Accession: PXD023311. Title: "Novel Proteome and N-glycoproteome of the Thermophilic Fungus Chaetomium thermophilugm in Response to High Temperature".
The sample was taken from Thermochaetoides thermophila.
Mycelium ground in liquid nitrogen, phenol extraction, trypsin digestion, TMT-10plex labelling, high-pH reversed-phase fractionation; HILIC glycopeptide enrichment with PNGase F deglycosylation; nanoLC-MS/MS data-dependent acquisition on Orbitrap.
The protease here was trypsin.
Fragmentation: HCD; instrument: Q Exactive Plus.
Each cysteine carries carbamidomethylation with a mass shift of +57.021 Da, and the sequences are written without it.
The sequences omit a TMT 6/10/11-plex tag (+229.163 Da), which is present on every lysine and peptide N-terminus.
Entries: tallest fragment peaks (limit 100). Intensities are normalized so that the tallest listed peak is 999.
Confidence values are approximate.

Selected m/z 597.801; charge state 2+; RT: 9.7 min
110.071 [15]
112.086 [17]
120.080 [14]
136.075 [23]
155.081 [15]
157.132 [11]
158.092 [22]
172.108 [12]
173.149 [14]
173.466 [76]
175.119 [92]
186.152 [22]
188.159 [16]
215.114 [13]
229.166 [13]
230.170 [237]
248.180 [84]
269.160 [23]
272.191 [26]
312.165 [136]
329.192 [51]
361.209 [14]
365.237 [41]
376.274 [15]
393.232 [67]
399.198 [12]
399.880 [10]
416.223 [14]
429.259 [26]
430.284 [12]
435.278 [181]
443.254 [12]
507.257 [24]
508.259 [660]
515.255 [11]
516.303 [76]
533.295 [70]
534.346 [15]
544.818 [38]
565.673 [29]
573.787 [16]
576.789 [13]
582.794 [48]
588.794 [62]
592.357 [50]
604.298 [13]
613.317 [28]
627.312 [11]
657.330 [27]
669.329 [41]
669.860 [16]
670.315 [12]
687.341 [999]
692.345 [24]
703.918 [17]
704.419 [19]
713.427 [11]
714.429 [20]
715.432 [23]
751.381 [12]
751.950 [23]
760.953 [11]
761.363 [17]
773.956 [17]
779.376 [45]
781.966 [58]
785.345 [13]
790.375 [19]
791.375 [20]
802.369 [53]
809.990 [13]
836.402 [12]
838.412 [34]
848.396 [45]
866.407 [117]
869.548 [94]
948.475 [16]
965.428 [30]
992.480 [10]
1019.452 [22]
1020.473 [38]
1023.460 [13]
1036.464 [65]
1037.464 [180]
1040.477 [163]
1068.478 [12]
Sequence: YDPSSSPGR (confident, 99%)
Modifications: only the fixed ones
Elemental formula: C48[13C]4H80N13[15N]O18
Calculated mass: 1193.5880 Da
Explained intensity: 60%
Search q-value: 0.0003
Neutral mass: 1193.587 Da
Stretches of unproven order: P3-S4, P7-G8
Peaks accounted for: 175.12 y1, 329.19 y3, 416.22 y4, 687.34 y7, 802.37 y8, 393.23 b1, 508.26 b2, 692.35 b4, 779.38 b5, 866.41 b6, 1020.47 b8, 158.09 y1-NH3, 215.11 y2-NH3, 312.17 y3-NH3, 399.20 y4-NH3, 669.33 y7-H2O, 670.32 y7-NH3, 785.35 y8-NH3, 761.36 b5-H2O, 848.40 b6-H2O, 365.24 a1, 751.38 a5, 838.41 a6, 992.48 a8, 588.79 precursor-H2O 2+, 155.08 internal PG, 112.09 imm. R-NH3, 136.08 imm. Y, 230.17 intact tag